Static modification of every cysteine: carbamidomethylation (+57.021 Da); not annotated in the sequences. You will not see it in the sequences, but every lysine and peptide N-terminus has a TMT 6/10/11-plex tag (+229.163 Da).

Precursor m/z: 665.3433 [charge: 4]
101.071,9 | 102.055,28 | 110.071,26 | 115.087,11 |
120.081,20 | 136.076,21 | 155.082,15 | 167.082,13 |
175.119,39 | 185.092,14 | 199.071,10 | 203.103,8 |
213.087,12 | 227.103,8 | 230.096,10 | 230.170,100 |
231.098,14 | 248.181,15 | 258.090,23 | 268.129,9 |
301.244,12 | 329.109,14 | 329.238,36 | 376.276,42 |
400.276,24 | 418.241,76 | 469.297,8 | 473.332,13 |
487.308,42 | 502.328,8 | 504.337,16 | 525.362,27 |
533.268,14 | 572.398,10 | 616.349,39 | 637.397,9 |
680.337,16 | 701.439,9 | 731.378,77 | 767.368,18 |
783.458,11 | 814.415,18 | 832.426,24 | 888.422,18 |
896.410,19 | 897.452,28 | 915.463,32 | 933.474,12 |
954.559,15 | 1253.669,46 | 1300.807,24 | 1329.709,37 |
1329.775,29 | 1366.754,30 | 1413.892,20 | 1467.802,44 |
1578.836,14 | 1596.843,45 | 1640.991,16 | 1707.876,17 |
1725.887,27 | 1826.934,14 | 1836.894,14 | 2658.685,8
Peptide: GLSEDTTEETLKESFDGSVR
Confidence: 0.99
PTMs: only the fixed ones | Formula: C107[13C]8H186N26[15N]2O43 | Mass error: +0.1 ppm | Bonds covered: 16 of 19 | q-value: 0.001 | Stretches of unproven order: G1-L2, G17-V19
Marked peaks: Imm-E at 102.055; Imm-F at 120.081; y1 at 175.119; internal TT-H2O at 185.092; internal TT at 203.103; internal TE-H2O at 213.087; cleaved tag at 230.170; internal TE at 231.098; b2 at 400.276; y4 at 418.241; b3-H2O at 469.297; b3 at 487.308; y5 at 533.268; internal TLK at 572.398; b4 at 616.349; y6 at 680.337; internal ETLK at 701.439; b5 at 731.378; y7 at 767.368; b6-H2O at 814.415; b6 at 832.426; y8 at 896.410; b7-H2O at 915.463; b7 at 933.474; y9 at 1253.669; y10 at 1366.754; y11 at 1467.802; y12-H2O at 1578.836; y12 at 1596.843; y13-H2O at 1707.876; y13 at 1725.887; y14 at 1826.934

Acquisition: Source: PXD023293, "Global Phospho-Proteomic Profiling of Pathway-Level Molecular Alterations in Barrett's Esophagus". Material from Homo sapiens was analysed. Conditions of this sample: material: esophageal biopsy; multiplexed: Barrett's esophagus, paired adjacent normal and non-Barrett's control biopsies. Enzyme used for proteolysis: trypsin. Instrument for these spectra: Q Exactive HF-X. Charge deconvolution was applied to those fragments whose charge was readable.